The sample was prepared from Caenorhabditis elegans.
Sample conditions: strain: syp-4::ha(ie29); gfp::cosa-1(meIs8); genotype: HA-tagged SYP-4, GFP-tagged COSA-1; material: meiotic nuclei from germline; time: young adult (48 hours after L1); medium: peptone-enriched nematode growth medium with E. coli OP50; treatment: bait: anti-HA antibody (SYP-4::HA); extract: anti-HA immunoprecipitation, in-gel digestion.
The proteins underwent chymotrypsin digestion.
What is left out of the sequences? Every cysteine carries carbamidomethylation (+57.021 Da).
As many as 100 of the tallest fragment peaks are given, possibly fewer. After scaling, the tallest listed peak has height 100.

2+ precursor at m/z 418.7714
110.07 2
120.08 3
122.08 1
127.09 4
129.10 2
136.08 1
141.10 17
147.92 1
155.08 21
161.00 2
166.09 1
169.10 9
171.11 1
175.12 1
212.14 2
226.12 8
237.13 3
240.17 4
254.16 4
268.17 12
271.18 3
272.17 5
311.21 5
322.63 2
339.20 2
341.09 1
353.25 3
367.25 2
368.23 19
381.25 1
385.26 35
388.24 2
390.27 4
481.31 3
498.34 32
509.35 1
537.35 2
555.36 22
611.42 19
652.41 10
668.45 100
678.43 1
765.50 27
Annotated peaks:
- y3+ +PRL, 385.26
- y4+ +I, 498.34
- y5+ +I, 611.42
- y6+ +G, 668.45
- y7+ +P, 765.50
- b2+ +AP, 169.10
- b3+ +G, 226.12
- b4+ +I, 339.20
- y2-NH3+, 271.18
- y3-H2O+, 367.25
- y3-NH3+, 368.23
- y4-NH3+, 481.31
- a2+, 141.10
- a4+, 311.21
- int. PG-CO, 127.09
- int. PG, 155.08
- int. GI, 171.11
- int. PR, 254.16
- int. PGI, 268.17
- int. PGII, 381.25
Possible identities: {"APGIIPRL": "very high"}
Elemental formula: C39H69N11O9
Calculated mass: 835.5280 Da
Error: +0.3 ppm
Cleavages seen: 5 of 7
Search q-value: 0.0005
Source protein: ATP synthase subunit alpha, mitochondrial (atp-1, Q9XXK1)
Location: 161-168
Species: Caenorhabditis elegans
Measured neutral mass: 835.528 Da
Cleavage: one end was not made by the enzyme
Order not shown by the fragments: P6-L8